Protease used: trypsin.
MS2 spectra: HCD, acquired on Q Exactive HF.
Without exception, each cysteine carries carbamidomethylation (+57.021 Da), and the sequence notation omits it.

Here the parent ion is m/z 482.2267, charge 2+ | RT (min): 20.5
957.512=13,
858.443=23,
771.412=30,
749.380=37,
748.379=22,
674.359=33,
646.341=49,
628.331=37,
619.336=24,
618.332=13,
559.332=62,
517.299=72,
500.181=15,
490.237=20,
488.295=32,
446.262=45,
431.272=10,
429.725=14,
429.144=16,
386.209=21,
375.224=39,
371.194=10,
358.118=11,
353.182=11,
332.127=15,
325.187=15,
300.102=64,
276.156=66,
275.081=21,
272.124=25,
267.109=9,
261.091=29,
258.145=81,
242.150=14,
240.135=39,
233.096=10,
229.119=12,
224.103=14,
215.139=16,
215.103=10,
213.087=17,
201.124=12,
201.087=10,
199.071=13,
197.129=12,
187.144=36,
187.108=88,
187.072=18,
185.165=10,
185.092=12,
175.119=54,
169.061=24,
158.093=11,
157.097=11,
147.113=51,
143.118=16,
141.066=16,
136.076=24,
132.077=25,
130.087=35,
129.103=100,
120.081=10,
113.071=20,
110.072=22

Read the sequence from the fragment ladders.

The precursor ion at m/z 482.2267 carries charge 2+, so its neutral mass is 962.439 Da.

The y ions, taken from the C-terminus, build up from water plus a proton (19.018):
y1 147.113: +128.095 = K
y2 276.156: +129.043 = E
y3 375.224: +99.068 = V
y4 446.262: +71.038 = A
y5 517.299: +71.037 = A
y6 646.341: +129.042 = E
Subtracting the last y ion from MH+: 317.11 = a gap (could be M + W, in either order)

These singly charged ions give only part of the sequence: [317.11 Da]EAAVEK.

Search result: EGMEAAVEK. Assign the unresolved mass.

317.11: EGM, 317.105 by calculation
Peptide mass: 962.438 Da (calculated).

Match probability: 99%
Peak annotations:
y1-H2O: 129.103
y1-NH3: 130.087
y1: 147.113
b2-H2O: 169.061
b2: 187.072
internal-AAV: 242.150
y2-H2O: 258.145
internal-EAA: 272.124
y2: 276.156
b3-H2O: 300.102
internal-MEA: 332.127
internal-EAAV: 371.194
y3: 375.224
b4-H2O: 429.144
y4: 446.262
b5-H2O: 500.181
y5: 517.299
y6-H2O: 628.331
y6: 646.341
Looks chimeric with: NCTIVSPDAGGAKR/3 at m/z 482.58, with y1 175.119, b2 275.081, y4 431.272, y5 488.295, y6 559.332, y7 674.359, y8 771.412, y9 858.443, y10 957.512